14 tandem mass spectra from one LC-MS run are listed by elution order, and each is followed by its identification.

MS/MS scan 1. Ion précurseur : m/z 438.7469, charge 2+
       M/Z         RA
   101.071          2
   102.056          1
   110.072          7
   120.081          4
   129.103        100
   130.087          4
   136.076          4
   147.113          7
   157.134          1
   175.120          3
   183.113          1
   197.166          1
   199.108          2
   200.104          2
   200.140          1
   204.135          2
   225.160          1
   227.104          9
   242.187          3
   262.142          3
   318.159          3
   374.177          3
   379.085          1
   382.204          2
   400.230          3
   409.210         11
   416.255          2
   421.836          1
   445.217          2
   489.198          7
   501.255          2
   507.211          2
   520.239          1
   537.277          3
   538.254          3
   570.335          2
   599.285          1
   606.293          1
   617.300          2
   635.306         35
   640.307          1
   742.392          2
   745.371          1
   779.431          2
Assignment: LKPEFDK
Probability correct: 99%
Chemical formula: C41H65N9O12
Calculated monoisotopic mass: 875.4753 Da
Error: +4.5 ppm
Identified fragments: immonium E 102.056 | immonium F 120.081 | y1-H2O 129.103 | y1-NH3 130.087 | y1 147.113 | b2-NH3 225.160 | b2 242.187 | y2 262.142 | y5++ 318.159 | y6++ 382.204 | y3 409.210 | internal-PEFD 489.198 | y4-H2O 520.239 | y4 538.254 | y5-H2O 617.300 | y5 635.306

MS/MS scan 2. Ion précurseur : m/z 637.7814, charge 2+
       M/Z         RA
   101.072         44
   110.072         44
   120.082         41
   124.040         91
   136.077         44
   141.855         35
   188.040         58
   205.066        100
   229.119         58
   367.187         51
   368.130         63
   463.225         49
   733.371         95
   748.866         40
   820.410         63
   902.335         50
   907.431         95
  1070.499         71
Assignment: GM(+15.99)YSSPPGYGSR
Probability correct: 90%
Chemical formula: C54H79N15O19S
Calculated monoisotopic mass: 1273.5397 Da
Error: +6.7 ppm
Identified fragments: immonium Y 136.077 | b2 205.066 | y7++ 367.187 | b3 368.130 | y7 733.371 | y8 820.410 | y9 907.431 | y10 1070.499

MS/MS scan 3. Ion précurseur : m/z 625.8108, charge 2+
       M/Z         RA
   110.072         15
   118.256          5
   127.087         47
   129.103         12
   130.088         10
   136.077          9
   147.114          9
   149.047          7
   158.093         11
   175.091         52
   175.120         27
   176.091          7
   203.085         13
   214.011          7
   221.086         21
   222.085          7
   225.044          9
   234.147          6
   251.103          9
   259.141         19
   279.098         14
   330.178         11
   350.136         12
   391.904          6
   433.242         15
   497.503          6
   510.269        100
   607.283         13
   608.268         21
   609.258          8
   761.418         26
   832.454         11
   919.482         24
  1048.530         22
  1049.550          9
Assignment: AMESASQLAQSK
Probability correct: 99%
Chemical formula: C50H87N15O20S
Calculated monoisotopic mass: 1249.5973 Da
Error: +7.8 ppm
Identified fragments: y1-H2O 129.103 | y1-NH3 130.088 | y1 147.114 | a2 175.091 | b2 203.085 | y2 234.147 | y4 433.242 | y7 761.418 | y8 832.454 | y9 919.482 | y10 1048.530

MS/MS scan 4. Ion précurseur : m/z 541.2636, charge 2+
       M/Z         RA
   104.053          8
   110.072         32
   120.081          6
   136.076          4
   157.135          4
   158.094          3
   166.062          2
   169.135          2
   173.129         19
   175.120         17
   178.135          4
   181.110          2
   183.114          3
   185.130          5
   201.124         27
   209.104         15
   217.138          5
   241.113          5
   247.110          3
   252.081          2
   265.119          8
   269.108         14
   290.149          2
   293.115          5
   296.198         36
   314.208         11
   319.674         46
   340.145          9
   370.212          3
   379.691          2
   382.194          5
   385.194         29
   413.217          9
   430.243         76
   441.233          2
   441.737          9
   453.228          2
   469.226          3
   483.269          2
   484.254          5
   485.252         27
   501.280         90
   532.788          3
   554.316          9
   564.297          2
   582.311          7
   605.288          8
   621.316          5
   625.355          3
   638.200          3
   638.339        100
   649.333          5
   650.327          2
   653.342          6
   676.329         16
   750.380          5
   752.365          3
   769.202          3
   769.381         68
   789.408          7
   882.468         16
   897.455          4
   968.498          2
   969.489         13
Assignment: EYIASVEDR
Probability correct: 90%
Chemical formula: C46H72N12O18
Calculated monoisotopic mass: 1080.5088 Da
Error: +3.6 ppm
Identified fragments: immonium Y 136.076 | y1-NH3 158.094 | y1 175.120 | a2 265.119 | y2 290.149 | b2 293.115 | y5 605.288 | y6 676.329 | y7 789.408

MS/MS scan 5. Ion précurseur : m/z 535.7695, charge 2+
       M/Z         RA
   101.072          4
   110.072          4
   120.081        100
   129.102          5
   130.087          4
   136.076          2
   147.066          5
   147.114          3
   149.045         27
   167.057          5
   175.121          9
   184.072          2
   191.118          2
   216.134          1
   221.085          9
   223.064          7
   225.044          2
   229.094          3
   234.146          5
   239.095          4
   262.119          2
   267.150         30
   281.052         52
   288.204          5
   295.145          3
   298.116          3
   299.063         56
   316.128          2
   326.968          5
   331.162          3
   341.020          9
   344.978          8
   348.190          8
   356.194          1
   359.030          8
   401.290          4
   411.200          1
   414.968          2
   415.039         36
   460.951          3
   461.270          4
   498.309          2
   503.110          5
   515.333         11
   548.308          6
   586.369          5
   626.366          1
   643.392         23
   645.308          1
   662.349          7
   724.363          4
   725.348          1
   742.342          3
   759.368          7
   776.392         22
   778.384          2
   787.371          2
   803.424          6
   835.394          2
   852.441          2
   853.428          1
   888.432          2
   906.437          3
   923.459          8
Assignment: FFNNSLNSK
Probability correct: 99%
Chemical formula: C48H71N13O15
Calculated monoisotopic mass: 1069.5193 Da
Error: +4.8 ppm
Identified fragments: immonium F 120.081 | y1-H2O 129.102 | y1-NH3 130.087 | y1 147.114 | y2-H2O 216.134 | y2 234.146 | a2 267.150 | b2 295.145 | internal-NNS-H2O 298.116 | internal-NNS 316.128 | y3-NH3 331.162 | y3 348.190 | y4 461.270 | y5 548.308 | y6 662.349 | y7-NH3 759.368 | y7 776.392 | y8-NH3 906.437 | y8 923.459

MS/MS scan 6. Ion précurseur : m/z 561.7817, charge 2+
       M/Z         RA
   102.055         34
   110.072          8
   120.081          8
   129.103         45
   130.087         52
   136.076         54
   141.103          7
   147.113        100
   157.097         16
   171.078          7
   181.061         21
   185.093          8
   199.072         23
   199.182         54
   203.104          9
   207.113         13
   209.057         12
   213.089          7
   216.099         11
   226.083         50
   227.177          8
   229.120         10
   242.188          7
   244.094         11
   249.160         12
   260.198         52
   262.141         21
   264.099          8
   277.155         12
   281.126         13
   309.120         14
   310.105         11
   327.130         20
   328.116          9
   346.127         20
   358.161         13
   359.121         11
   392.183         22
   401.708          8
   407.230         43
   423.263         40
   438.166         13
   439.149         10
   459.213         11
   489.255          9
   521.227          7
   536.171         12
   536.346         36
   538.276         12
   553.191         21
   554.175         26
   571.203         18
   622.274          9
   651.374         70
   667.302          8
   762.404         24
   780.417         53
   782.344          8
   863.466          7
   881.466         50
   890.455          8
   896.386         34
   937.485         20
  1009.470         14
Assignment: IINDEMPYK
Probability correct: 99%
Chemical formula: C50H79N11O16S
Calculated monoisotopic mass: 1121.5427 Da
Error: +5.5 ppm
Identified fragments: immonium E 102.055 | y1-H2O 129.103 | y1-NH3 130.087 | immonium Y 136.076 | y1 147.113 | a2 199.182 | b2 227.177 | internal-NDE 359.121 | y3 407.230 | y4 538.276 | y6 782.344 | y7 896.386 | y8 1009.470
Another precursor seems to contribute: ENTEDLYIK/2 at m/z 562.78, with b2 244.094 | y2 260.198 | y3 423.263 | y4 536.346 | y5 651.374 | y6 780.417 | y7 881.466

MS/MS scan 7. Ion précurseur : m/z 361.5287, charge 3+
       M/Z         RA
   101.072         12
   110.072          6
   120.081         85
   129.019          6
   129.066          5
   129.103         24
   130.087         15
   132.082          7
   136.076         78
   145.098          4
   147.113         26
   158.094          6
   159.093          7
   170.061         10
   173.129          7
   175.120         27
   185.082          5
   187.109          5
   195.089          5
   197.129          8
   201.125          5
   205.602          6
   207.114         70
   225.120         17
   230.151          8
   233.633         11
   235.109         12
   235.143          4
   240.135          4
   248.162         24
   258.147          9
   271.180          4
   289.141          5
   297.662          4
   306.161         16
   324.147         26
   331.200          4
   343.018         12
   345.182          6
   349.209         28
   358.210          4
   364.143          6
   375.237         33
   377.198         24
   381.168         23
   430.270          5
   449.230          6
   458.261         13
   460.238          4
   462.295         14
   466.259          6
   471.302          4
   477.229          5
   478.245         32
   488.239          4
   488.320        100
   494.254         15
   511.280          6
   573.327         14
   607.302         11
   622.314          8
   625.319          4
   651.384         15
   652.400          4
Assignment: KESLFTAMR
Probability correct: 99%
Chemical formula: C47H79N13O14S
Calculated monoisotopic mass: 1081.5590 Da
Error: +4.8 ppm
Identified fragments: immonium F 120.081 | y1-NH3 158.094 | y1 175.120 | a2 230.151 | b2-H2O 240.135 | b2 258.147 | y2 306.161 | b3 345.182 | y3 377.198 | a4 430.270 | b4 458.261 | y4-H2O 460.238 | y4 478.245 | y5-H2O 607.302 | y5 625.319

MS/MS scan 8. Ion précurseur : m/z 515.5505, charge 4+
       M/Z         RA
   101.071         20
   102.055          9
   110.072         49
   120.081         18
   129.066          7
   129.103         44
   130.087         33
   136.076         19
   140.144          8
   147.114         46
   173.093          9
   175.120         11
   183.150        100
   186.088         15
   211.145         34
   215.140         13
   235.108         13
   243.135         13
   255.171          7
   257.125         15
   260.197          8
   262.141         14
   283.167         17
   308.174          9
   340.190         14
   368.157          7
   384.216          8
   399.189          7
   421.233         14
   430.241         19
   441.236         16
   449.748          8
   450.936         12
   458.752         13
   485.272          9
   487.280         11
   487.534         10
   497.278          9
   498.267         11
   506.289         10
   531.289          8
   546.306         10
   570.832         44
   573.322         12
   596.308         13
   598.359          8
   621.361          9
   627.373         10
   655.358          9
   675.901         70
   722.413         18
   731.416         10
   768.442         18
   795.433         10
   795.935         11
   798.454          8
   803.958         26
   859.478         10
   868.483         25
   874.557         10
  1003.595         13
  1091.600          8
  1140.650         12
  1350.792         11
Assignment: IPIEAGQPLHETRPFLIK
Probability correct: 99%
Chemical formula: C96H155N25O25
Calculated monoisotopic mass: 2058.1626 Da
Error: +5.0 ppm
Identified fragments: immonium Q 101.071 | immonium E 102.055 | immonium H 110.072 | immonium F 120.081 | internal-AG 129.066 | y1-H2O 129.103 | y1-NH3 130.087 | y1 147.114 | a2 183.150 | internal-GQ 186.088 | b2 211.145 | internal-IE-CO 215.140 | internal-IE 243.135 | internal-AGQ 257.125 | y2 260.197 | internal-PIE 340.190 | internal-HET 368.157 | y11+++ 450.936 | y17++++ 487.280 | y17++++ 13C 487.534 | y9++ 570.832 | internal-PIEAGQ 596.308 | y10++ 627.373 | y11++ 675.901 | y12-NH3++ 731.416 | y13++ 768.442 | y14++ 803.958 | y15-H2O++ 859.478 | y15++ 868.483 | y7 874.557 | y8 1003.595 | y9 1140.650 | y11 1350.792

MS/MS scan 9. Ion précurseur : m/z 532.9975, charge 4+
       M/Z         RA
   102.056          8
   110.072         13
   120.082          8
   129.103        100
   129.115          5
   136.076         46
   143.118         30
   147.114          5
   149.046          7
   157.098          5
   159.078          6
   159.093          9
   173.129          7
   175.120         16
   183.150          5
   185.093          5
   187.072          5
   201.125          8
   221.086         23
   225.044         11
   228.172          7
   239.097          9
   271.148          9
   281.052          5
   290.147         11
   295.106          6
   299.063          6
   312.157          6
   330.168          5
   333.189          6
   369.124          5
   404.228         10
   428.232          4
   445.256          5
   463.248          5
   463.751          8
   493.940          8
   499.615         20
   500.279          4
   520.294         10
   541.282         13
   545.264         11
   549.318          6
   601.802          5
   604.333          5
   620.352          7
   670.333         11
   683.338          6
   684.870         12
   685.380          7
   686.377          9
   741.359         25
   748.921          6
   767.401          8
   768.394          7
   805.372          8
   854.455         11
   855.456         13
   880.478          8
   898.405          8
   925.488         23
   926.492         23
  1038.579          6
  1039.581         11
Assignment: GIYGEEDYILHYDRDDR
Probability correct: 90%
Chemical formula: C93H133N25O33
Calculated monoisotopic mass: 2127.9498 Da
Error: +5.2 ppm
Identified fragments: immonium E 102.056 | immonium H 110.072 | immonium R 129.115 | immonium Y 136.076 | a2 143.118 | y1 175.120 | y2 290.147 | y8++ 545.264 | y9++ 601.802 | y10++ 683.338 | y12++ 805.372 | y14++ 898.405

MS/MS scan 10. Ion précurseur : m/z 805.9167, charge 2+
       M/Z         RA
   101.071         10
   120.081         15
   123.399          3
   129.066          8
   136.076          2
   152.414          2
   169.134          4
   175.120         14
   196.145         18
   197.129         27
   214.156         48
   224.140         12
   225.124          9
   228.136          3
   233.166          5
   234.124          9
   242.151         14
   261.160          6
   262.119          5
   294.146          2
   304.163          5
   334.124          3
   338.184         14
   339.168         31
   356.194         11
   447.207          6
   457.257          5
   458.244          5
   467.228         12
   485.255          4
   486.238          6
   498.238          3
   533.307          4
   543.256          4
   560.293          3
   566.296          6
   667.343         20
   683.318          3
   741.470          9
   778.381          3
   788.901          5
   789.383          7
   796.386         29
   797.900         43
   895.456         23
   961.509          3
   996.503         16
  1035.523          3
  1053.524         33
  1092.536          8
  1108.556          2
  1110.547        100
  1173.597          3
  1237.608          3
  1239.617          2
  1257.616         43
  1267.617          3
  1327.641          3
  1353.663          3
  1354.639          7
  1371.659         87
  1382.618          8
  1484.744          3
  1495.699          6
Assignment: FLIEM(+15.99)NSNISSIAR
Probability correct: 90%
Chemical formula: C69H115N19O23S
Calculated monoisotopic mass: 1609.8134 Da
Error: +3.4 ppm
Identified fragments: immonium F 120.081 | y1 175.120 | a2 233.166 | b2 261.160 | y5 533.307 | y9 961.509 | y10 1108.556 | y11-CH4SO 1173.597

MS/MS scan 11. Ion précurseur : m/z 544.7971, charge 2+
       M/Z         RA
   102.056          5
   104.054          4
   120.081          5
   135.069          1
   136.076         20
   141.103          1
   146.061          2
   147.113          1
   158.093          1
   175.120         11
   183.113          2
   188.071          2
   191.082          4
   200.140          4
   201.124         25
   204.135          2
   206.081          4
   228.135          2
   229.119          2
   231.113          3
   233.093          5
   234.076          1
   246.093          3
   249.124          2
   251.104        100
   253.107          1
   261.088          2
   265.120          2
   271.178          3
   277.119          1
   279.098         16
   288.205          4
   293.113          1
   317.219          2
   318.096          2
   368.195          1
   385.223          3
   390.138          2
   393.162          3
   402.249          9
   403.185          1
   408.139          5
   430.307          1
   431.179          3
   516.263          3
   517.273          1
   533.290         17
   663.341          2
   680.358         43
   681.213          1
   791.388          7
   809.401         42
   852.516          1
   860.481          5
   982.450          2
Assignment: DISDDILIGK
Probability correct: 90%
Chemical formula: C47H81N11O18
Calculated monoisotopic mass: 1087.5761 Da
Error: +3.3 ppm
Identified fragments: y1 147.113 | a2 201.124 | y2 204.135 | b2 229.119 | y3 317.219 | a4 403.185 | y4 430.307 | b4 431.179 | y8 860.481
Another precursor seems to contribute: DYEFMNIR/2 at m/z 544.25, with y1 175.120 | b2 279.098 | y2 288.205 | y3 402.249 | b3 408.139 | y4 533.290 | y5 680.358 | y6 809.401

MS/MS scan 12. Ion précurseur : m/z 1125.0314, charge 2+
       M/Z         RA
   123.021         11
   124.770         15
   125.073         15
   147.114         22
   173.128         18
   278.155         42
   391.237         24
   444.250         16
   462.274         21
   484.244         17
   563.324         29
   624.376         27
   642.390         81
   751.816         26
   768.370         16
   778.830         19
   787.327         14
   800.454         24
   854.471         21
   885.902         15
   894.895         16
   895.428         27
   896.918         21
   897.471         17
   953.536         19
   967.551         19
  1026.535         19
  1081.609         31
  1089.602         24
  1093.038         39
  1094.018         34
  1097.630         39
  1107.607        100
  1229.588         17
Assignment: SAGLENSHVDM(+15.99)TEDAITALMK
Probability correct: 90%
Chemical formula: C92H153N25O36S2
Calculated monoisotopic mass: 2248.0351 Da
Error: +5.8 ppm
Identified fragments: y1 147.114 | y2 278.155 | y3 391.237 | y4 462.274 | y5 563.324 | b14++ 751.816 | b15++ 787.327 | b9 895.428

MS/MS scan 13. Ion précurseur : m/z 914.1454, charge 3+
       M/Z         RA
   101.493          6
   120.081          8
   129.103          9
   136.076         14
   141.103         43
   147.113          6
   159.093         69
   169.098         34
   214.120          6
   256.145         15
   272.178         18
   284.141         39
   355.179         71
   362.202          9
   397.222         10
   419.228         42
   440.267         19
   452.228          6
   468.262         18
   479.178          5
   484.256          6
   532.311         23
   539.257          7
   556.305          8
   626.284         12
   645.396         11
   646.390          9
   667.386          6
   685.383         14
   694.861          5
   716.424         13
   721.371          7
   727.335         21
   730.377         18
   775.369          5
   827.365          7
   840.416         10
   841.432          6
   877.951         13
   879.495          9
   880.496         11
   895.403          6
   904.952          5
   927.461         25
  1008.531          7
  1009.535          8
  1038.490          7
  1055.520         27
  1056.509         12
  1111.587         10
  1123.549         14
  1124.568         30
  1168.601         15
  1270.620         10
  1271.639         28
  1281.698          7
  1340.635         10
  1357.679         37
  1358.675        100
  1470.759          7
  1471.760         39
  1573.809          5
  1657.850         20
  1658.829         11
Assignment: KPTSASLPSLEYNALLQSLTSSYNR
Probability correct: 99%
Chemical formula: C120H194N32O41
Calculated monoisotopic mass: 2739.4079 Da
Error: +2.4 ppm
Identified fragments: immonium Y 136.076 | y3 452.228 | y4 539.257 | b11++ 556.305 | y5 626.284 | b7-H2O 667.386 | b7 685.383 | b13++ 694.861 | b14-H2O++ 721.371 | y6 727.335 | b14++ 730.377 | y7 840.416 | y8 927.461 | y9-NH3 1038.490 | y9 1055.520 | b11 1111.587 | y10 1168.601 | y11 1281.698
Another precursor seems to contribute: APWISFDEYALIGGGTK/2 at m/z 912.97, with y1 147.113 | b2 169.098 | b3 355.179 | y4 362.202 | y5 419.228 | b4 468.262 | y6 532.311 | y7 645.396 | y9 879.495 | y14 1470.759

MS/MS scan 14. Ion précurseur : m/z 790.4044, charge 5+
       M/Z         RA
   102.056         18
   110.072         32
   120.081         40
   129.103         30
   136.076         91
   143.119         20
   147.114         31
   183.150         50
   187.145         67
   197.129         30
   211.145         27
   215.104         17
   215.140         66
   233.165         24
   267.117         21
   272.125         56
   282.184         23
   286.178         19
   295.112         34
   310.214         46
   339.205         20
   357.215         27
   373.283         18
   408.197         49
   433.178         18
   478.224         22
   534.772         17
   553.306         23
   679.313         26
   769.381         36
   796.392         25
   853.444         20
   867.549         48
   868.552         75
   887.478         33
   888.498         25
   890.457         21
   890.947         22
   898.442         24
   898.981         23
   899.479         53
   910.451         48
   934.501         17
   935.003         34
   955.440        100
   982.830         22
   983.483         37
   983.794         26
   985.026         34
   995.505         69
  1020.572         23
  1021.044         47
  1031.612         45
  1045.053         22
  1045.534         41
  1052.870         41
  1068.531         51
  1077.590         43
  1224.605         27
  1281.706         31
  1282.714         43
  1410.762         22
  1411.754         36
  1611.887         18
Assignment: VDGLM(+15.99)FIPIAFTSDHIETLHEIDLGVIGESEYKDK
Probability correct: 90%
Chemical formula: C178H275N41O58S
Calculated monoisotopic mass: 3946.9550 Da
Error: +7.7 ppm
Identified fragments: immonium E 102.056 | immonium H 110.072 | immonium F 120.081 | y1-H2O 129.103 | immonium Y 136.076 | y1 147.114 | b2 215.104 | b3 272.125 | internal-PIA 282.184 | internal-LM(+15.99)F 408.197 | internal-DGLM(+15.99) 433.178 | y8++ 478.224 | y9++ 534.772 | y4 553.306 | b6 679.313 | y6 769.381 | y8 955.440 | y26+++ 982.830 | y28+++ 1052.870 | y9 1068.531 | y11 1224.605

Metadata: Sample origin: Saccharomyces cerevisiae. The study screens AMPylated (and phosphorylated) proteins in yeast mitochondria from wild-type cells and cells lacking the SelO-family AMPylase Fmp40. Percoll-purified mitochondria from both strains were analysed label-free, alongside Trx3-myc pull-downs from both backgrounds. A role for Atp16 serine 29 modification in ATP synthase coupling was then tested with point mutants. Experimental condition: material: mitochondria; genotype: wild type; method: Orbitrap Exploris 480, DDA positive mode. Proteolytic enzyme: trypsin. Fragmentation used: HCD.